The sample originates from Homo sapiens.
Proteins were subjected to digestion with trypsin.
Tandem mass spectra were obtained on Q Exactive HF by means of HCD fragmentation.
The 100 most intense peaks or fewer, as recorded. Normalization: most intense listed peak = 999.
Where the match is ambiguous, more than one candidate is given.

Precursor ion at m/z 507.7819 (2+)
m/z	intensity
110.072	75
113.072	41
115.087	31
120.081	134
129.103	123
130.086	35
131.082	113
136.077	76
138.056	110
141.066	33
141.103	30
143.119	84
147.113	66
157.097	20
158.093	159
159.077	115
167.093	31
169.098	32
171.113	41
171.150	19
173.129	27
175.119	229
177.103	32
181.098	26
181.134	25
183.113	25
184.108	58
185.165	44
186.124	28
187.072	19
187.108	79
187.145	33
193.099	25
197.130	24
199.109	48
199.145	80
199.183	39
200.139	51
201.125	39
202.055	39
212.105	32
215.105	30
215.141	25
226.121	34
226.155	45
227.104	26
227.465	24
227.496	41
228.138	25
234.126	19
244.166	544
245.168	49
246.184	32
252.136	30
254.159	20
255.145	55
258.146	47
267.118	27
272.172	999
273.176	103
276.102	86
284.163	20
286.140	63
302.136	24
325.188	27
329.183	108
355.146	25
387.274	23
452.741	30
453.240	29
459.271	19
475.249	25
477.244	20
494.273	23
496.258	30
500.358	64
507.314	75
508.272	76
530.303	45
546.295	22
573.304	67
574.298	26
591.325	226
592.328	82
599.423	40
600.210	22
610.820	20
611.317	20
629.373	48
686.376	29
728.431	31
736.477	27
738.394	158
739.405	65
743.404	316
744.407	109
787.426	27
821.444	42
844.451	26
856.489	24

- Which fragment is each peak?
  175.119 [y1 +R]; 272.172 [y2 +P]; 573.304 [y5 +SVD]; 686.376 [y6 +I]; 856.489 [y8 +IG]; 159.077 [b1 +[Carbamidomethyl]-T]; 329.183 [b3 +IG]; 743.404 [b7]; 158.093 [y1-NH3]; 255.145 [y2-NH3]; 131.082 [a1]; 244.166 [a2]; 143.119 [internal-IG-CO]; 169.098 [internal-SV-H2O]; 171.113 [internal-IG]; 173.129 [internal-IS-CO]; 183.113 [internal-IS-H2O]; 187.108 [internal-SV]; 201.125 [internal-IS]; 215.105 [internal-VD]; 258.146 [internal-GIS]; 302.136 [internal-SVD]; 245.168 [a2 M+1]; 273.176 [y2 M+1]; 744.407 [b7 M+1]

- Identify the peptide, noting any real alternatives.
  [Carbamidomethyl]-TIGISVDPR (prob. 90%)

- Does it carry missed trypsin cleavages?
  No.

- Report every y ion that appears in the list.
  y1, y2, y5, y6 and y8.

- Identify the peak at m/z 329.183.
  m/z 329.183 is assigned as b3, that is, the first 3 residues (TIG), charge 1+.